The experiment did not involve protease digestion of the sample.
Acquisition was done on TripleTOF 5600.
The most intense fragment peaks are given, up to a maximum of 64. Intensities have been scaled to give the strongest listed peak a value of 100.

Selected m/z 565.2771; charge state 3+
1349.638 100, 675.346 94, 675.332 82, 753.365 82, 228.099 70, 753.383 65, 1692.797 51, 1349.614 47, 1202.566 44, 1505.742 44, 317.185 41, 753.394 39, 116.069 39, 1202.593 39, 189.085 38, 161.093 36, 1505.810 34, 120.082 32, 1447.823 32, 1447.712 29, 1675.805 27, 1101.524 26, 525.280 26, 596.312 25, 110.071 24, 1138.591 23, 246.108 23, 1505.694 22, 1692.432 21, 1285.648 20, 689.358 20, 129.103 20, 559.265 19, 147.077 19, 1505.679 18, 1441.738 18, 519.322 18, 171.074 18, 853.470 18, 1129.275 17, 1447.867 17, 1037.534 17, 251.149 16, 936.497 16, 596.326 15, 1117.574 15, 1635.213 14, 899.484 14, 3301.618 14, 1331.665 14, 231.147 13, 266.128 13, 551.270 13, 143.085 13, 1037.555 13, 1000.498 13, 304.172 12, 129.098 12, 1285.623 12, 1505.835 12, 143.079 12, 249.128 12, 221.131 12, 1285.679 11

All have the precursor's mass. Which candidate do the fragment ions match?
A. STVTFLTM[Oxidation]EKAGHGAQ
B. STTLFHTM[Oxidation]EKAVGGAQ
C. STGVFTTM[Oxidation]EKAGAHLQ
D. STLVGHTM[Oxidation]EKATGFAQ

Answer: C, STGVFTTM[Oxidation]EKAGAHLQ. Matching b and y ions: 4 for A, 4 for B, 13 for C and 4 for D.

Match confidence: 0.99
Peak annotations:
147.077 → y1
525.280 → y5
596.312 → y6
1000.498 → y9
1101.524 → y10
551.270 → y10++
1202.593 → y11
1349.638 → y12
675.332 → y12++
1505.742 → y14
753.383 → y14++
189.085 → b2
246.108 → b3
1037.534 → y10-CH4SO
1138.591 → y11-CH4SO
1285.648 → y12-CH4SO
1331.665 → y12-H2O
1441.738 → y14-CH4SO
171.074 → b2-H2O
228.099 → b3-H2O
161.093 → a2
559.265 → precursor-H2O+++
251.149 → int HL
110.071 → imm(H)
120.082 → imm(F)